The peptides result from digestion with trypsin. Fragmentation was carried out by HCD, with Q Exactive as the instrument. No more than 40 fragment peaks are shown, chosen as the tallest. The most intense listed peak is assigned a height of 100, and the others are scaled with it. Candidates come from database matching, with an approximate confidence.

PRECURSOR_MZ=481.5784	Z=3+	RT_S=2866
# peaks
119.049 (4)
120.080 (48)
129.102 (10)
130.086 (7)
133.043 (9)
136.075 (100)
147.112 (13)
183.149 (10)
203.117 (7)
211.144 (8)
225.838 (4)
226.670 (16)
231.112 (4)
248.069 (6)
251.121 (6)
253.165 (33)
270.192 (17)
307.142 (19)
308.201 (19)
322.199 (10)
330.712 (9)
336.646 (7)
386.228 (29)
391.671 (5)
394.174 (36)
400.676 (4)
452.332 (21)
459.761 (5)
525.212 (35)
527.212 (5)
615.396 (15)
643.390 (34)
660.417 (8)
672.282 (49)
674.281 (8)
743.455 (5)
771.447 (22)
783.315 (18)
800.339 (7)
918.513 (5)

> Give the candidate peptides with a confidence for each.
LRPLYQFMSC[Carbamidomethyl]K (confident)

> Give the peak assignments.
[(147.112, "y1"), (307.142, "y2"), (394.174, "y3"), (525.212, "y4"), (672.282, "y5"), (336.646, "y5++"), (800.339, "y6"), (400.676, "y6++"), (270.192, "b2"), (643.390, "b5"), (322.199, "b5++"), (771.447, "b6"), (386.228, "b6++"), (918.513, "b7"), (459.761, "b7++"), (129.102, "y1-H2O"), (130.086, "y1-NH3"), (783.315, "y6-NH3"), (391.671, "y6-H2O++"), (253.165, "b2-NH3"), (615.396, "a5"), (743.455, "a6"), (183.149, "internal PL-CO"), (211.144, "internal PL"), (248.069, "internal SC[Carbamidomethyl]"), (120.080, "F immonium"), (133.043, "C(cam) immonium"), (136.075, "Y immonium")]

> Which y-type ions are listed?
y1, y2, y3, y4, y5 and y6.